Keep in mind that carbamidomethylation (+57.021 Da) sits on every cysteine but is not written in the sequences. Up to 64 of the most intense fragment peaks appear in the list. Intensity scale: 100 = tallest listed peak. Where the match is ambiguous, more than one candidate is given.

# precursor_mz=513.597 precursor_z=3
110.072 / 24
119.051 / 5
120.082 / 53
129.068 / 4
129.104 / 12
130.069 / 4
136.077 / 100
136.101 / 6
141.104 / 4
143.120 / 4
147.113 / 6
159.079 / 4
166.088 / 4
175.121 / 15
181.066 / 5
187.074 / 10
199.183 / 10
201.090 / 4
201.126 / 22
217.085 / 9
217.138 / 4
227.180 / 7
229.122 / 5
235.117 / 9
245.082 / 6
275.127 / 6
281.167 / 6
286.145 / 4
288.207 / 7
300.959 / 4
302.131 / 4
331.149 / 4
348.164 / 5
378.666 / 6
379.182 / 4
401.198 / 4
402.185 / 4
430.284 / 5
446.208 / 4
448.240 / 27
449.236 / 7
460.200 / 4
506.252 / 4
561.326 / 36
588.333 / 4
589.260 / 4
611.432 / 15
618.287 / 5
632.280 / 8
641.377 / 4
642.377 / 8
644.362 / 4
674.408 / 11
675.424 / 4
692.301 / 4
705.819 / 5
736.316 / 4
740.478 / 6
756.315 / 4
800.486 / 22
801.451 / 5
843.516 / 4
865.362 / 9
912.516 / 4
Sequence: DEDKFTEILCLR
Est. probability: 99%
Other possibilities: none in contention
Chemical formula: C66H107N17O23S
Protein: Annexin A3 (ANXA3, P12429)
Residues: 193-204
Protein's organism: Homo sapiens
Neutral mass: 1537.769 Da
Specificity: one end was not made by the enzyme
Order not fixed by the main ion series: D1-E2, D3-T6
Ion assignments:
  120.082 F immonium
  175.121 y1
  217.085 a2
  245.082 b2
  281.167 y4^2+
  288.207 y2
  448.240 y3
  561.326 y4
  674.408 y5
  736.316 b6
  865.362 b7

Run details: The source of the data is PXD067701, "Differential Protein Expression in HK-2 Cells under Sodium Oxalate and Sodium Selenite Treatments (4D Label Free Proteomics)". This sample is of Homo sapiens origin. Enzyme used for proteolysis: trypsin. Tandem mass spectra were obtained on Q Exactive by means of HCD fragmentation.